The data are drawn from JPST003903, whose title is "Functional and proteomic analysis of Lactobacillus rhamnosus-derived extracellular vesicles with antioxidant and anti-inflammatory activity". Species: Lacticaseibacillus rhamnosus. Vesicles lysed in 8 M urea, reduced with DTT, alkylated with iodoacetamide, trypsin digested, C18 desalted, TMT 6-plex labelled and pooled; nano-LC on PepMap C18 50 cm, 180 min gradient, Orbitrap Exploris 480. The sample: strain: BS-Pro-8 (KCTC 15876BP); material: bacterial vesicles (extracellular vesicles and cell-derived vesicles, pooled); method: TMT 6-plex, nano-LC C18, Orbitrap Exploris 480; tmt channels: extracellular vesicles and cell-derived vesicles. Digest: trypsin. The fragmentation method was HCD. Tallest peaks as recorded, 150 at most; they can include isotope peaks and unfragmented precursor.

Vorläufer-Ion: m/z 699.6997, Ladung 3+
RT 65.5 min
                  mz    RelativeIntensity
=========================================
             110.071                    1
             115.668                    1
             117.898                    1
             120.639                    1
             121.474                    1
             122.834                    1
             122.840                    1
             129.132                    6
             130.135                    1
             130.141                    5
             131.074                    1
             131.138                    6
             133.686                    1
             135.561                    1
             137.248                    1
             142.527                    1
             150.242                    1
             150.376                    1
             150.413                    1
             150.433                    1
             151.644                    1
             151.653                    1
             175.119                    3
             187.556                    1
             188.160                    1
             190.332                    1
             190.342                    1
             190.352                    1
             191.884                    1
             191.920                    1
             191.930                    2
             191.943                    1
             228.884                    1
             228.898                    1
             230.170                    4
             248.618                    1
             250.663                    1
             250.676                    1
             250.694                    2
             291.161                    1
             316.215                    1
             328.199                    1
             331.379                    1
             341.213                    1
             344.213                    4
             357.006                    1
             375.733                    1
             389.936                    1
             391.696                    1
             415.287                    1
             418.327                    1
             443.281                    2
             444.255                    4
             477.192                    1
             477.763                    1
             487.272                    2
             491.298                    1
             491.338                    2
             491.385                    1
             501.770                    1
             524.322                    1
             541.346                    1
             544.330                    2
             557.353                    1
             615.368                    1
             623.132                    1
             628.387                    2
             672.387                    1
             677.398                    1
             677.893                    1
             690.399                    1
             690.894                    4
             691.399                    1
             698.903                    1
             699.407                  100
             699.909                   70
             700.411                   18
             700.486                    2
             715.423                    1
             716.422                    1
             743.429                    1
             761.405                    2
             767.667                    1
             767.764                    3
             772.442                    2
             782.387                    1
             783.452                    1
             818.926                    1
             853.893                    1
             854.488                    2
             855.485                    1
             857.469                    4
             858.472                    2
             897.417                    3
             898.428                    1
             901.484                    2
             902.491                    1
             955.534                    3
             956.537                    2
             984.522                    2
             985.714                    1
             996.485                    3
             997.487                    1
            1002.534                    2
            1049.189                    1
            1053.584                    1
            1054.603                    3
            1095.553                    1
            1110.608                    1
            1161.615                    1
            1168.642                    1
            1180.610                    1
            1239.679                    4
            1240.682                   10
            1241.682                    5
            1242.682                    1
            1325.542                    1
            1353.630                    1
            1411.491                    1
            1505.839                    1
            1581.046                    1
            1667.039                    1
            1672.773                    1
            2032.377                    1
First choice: (tmt)-IVDASGETVVDNSHPATR
Confidence: 99%
Chemical formula: C85[13C]4H146N25[15N]O32
Theoretical neutral mass: 2096.0701 Da
Error: +3.4 ppm
Share of listed intensity explained: 15%
Bond coverage: 12 of 17
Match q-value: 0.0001
Observed mass: 2096.077 Da
Annotation: 110.071 [Imm-H]; 129.132 [reporter]; 130.135 [reporter]; 130.141 [reporter]; 131.138 [reporter]; 175.119 [y1]; 230.170 [cleaved tag]; 291.161 [y5²⁺]; 391.696 [y7²⁺]; 444.255 [y4]; 557.353 [b3]; 628.387 [b4]; 715.423 [b5]; 716.422 [b5 isotope]; 772.442 [b6]; 782.387 [y7]; 897.417 [y8]; 898.428 [y8 isotope]; 901.484 [b7]; 902.491 [b7 isotope]; 984.522 [b8-H2O]; 996.485 [y9]; 997.487 [y9 isotope]; 1002.534 [b8]; 1095.553 [y10]
Another precursor seems to contribute: (tmt)-NVTAGANPVGIR, 2+, precursor 699.41. Ions: 443.281 [b2]; 541.346 [y5]; 544.330 [b3]; 615.368 [b4]; 672.387 [b5]; 743.429 [b6]; 783.452 [y8]; 854.488 [y9]; 857.469 [b7]; 955.534 [y10]; 1053.584 [b9]; 1054.603 [y11]; 1110.608 [b10]